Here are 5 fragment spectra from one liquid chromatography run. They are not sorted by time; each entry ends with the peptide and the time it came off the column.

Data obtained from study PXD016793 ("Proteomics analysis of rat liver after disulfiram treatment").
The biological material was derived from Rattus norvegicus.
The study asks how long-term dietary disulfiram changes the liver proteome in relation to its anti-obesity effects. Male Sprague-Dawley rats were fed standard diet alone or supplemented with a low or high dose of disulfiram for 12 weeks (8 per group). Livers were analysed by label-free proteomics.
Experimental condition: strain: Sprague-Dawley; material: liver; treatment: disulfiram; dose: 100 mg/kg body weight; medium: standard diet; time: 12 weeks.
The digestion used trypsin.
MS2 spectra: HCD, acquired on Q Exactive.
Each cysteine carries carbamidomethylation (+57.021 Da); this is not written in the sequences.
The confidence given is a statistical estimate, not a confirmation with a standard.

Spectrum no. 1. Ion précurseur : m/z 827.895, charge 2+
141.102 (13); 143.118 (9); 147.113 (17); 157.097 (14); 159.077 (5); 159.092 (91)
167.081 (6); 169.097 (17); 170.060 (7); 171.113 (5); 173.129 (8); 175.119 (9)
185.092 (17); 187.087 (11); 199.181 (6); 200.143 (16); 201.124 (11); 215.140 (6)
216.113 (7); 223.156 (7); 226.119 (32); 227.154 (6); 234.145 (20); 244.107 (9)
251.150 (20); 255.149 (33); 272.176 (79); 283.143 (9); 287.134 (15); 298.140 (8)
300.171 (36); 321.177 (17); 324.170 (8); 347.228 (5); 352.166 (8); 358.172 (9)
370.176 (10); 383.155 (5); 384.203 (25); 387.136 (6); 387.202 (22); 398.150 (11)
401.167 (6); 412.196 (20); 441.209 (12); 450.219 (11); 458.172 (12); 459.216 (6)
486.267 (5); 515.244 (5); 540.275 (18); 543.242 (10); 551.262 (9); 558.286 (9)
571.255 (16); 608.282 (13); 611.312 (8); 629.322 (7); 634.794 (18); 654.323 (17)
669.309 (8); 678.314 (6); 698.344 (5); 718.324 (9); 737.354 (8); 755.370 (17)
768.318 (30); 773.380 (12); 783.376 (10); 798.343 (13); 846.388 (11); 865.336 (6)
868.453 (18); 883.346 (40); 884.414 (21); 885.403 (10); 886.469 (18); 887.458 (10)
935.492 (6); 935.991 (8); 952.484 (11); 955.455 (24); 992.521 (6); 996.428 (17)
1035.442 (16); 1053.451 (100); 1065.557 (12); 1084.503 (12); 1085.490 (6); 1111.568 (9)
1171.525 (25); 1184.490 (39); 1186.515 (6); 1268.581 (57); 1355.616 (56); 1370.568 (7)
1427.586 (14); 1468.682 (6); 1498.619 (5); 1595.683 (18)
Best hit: WLSPSEATECFLSK, 99%
Peak identities: 147.113: y1, 159.092: immonium W, 234.145: y2, 272.176: a2, 300.171: b2, 347.228: y3, 387.202: b3, 401.167: int. SPSE, 634.794: y11++, 654.323: y5, 669.309: y12-H2O++, 678.314: y12++, 783.376: y6, 884.414: y7, 955.455: y8, 1084.503: y9, 1171.525: y10, 1268.581: y11, 1355.616: y12, 1468.682: y13
RT: 118.4 min

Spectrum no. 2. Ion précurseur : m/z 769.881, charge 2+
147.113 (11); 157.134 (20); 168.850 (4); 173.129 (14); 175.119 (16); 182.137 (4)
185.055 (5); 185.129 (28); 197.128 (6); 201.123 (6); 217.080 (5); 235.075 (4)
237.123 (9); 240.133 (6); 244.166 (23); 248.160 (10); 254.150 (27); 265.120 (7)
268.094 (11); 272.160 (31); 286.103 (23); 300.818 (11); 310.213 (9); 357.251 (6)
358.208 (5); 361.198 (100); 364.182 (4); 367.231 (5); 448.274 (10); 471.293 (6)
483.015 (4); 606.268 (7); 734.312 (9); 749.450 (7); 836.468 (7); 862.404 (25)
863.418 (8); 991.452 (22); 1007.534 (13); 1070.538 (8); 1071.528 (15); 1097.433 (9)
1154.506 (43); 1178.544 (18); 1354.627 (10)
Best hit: LASIYEKEEDWR, 99%
Peak identities: 157.134: a2, 173.129: int. SI-CO, 175.119: y1, 185.129: b2, 201.123: int. SI, 244.166: a3, 254.150: b3-H2O, 272.160: b3, 361.198: y2, 367.231: b4-H2O, 734.312: y5, 862.404: y6, 991.452: y7, 1154.506: y8, 1178.544: b10, 1354.627: y10
RT: 71.2 min

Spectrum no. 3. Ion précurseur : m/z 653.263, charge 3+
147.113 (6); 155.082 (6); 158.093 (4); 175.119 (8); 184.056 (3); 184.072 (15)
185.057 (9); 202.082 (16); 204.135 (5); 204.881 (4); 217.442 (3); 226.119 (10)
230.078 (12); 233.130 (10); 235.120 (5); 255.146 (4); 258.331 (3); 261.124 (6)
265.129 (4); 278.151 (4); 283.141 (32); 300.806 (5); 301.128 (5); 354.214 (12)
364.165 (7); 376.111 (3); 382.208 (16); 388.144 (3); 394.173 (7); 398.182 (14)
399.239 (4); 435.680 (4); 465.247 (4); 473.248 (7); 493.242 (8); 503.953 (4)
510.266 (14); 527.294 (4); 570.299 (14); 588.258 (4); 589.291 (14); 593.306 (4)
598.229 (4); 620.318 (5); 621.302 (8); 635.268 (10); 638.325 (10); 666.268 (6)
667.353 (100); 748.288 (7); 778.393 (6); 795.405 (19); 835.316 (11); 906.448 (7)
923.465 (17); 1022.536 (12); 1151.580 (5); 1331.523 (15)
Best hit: NDPYHPDHFSCSHCGK, 99%
Peak identities: 147.113: y1, 202.082: a2, 204.135: y2, 230.078: b2, 364.165: y3, 588.258: y5, 666.268: y11++, 748.288: y6, 835.316: y7, 1331.523: y11
Looks chimeric with: GPQVQQPPPSNR, 2+, precursor 652.84. Ions: 155.082: b2, 175.119: y1, 283.141: b3, 382.208: b4, 473.248: y4, 510.266: b5, 570.299: y5, 638.325: b6, 667.353: y6, 923.465: y8, 1022.536: y9
RT: 33.8 min

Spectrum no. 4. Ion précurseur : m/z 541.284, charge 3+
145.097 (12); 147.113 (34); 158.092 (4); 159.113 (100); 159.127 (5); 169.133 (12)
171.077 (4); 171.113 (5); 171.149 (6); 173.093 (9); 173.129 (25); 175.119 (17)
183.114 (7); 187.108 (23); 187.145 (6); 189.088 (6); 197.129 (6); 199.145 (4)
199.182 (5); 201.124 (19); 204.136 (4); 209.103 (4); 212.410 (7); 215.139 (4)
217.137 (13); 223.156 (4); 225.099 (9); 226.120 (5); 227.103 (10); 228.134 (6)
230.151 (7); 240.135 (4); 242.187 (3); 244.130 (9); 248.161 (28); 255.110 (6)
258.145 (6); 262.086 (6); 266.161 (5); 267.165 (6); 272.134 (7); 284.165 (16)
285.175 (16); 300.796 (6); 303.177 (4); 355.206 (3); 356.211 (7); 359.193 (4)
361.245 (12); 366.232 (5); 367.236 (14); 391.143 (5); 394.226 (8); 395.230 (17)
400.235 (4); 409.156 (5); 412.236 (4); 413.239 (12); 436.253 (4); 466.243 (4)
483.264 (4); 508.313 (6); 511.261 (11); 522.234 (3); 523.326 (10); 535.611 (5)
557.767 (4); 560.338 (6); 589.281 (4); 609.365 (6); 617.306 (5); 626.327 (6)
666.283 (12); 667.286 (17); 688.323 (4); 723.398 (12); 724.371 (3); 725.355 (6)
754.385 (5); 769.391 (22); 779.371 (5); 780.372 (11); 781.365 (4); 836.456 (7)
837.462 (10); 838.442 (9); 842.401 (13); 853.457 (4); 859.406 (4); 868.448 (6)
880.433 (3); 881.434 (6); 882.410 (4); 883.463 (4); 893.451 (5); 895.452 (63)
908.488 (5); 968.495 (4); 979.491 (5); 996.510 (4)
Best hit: DRKPEQVCTFITK, 99%
Peak identities: 147.113: y1, 230.151: y2-H2O, 248.161: y2, 255.110: b2-NH3, 272.134: b2, 361.245: y3, 400.235: b3, 508.313: y4, 535.611: prec-NH3+++, 557.767: b9++, 609.365: y5, 626.327: b5, 754.385: b6, 769.391: y6, 853.457: b7, 868.448: y7, 979.491: y8-NH3, 996.510: y8
RT: 59.7 min

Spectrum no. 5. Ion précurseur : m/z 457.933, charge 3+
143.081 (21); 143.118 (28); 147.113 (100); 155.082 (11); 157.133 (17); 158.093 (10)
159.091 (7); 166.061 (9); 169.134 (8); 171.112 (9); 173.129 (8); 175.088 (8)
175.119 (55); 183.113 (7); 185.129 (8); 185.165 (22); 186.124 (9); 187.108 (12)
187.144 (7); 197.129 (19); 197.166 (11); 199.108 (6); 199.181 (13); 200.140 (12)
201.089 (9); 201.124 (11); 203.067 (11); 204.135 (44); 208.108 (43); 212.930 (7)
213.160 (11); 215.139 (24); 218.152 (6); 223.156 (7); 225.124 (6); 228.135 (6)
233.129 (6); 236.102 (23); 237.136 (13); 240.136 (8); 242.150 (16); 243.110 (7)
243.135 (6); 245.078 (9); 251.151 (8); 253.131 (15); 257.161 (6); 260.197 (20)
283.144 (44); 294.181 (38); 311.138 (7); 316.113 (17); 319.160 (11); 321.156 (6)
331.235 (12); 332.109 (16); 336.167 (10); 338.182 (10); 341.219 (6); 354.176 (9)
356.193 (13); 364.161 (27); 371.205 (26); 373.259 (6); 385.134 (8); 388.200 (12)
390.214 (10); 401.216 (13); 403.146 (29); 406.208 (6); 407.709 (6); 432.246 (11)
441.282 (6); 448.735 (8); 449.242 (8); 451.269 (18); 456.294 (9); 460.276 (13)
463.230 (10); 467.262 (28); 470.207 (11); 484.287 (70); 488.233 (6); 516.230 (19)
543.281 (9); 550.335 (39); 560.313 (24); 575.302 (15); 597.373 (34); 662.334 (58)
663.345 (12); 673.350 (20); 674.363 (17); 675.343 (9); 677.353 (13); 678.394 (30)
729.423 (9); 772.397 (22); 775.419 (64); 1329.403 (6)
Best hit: KQNLILSDEAIK, 99%
Peak identities: 147.113: y1, 240.136: b2-NH3, 257.161: b2, 260.197: y2, 316.113: int. DEA, 331.235: y3, 332.109: int. SDE, 341.219: int. NLI, 354.176: b3-NH3, 356.193: int. QNL, 371.205: b3, 403.146: int. SDEA, 456.294: a4, 460.276: y4, 467.262: b4-NH3, 484.287: b4, 575.302: y5, 597.373: b5, 662.334: y6, 775.419: y7
RT: 71.6 min